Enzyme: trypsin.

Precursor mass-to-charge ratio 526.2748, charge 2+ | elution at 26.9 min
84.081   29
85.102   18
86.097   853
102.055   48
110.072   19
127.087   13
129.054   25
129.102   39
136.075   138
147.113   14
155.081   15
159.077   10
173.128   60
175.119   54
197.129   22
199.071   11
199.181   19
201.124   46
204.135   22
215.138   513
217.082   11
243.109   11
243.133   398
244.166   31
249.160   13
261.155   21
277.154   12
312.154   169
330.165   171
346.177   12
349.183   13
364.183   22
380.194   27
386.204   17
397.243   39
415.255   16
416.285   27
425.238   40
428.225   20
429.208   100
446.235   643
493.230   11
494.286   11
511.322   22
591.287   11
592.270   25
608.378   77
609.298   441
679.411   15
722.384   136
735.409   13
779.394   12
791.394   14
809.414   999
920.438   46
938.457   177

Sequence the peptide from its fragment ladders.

Precursor m/z 526.2748 at 2+ works out to 1050.535 Da neutral mass.

y series read C-terminus first; origin at water plus a proton (19.018):
y1 175.119: +156.101 = R
y3 349.183: +174.064 = maybe S + S
y4 446.235: +97.052 = P
y5 609.298: +163.063 = Y
y6 722.384: +113.086 = L/I
y7 809.414: +87.030 = S
y8 938.457: +129.043 = E
How far from the last y ion to MH+? 113.09 = L/I

Reading from the N-terminal end, the b series starts at a proton (1.007):
b2 243.133: +242.126 = a gap, perhaps E + L/I, or K + N
b3 330.165: +87.032 = S

Reading, N- to C-terminus: LESLYP{174.064}R (unresolved stretches are given as masses). L is written for L/I.

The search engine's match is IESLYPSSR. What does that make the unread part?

The gap of 174.064 is SS, calculated 174.064.
Whole peptide: calculated 1050.535 Da, measured 1050.535.

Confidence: high, 99%
Marked peaks: 86.097 = immonium L/I, 102.055 = immonium E, 136.075 = immonium Y, 173.128 = SL-CO internal, 175.119 = y1, 199.071 = ES-H2O internal, 201.124 = SL internal, 215.138 = a2, 217.082 = ES internal, 243.133 = b2, 249.160 = LY-CO internal, 277.154 = LY internal, 312.154 = b3-H2O, 330.165 = b3, 346.177 = SLY-H2O internal, 349.183 = y3, 364.183 = SLY internal, 425.238 = b4-H2O, 428.225 = y4-H2O, 429.208 = y4-NH3, 446.235 = y4, 493.230 = ESLY internal, 591.287 = y5-H2O, 592.270 = y5-NH3, 609.298 = y5, 722.384 = y6, 809.414 = y7, 920.438 = y8-H2O, 938.457 = y8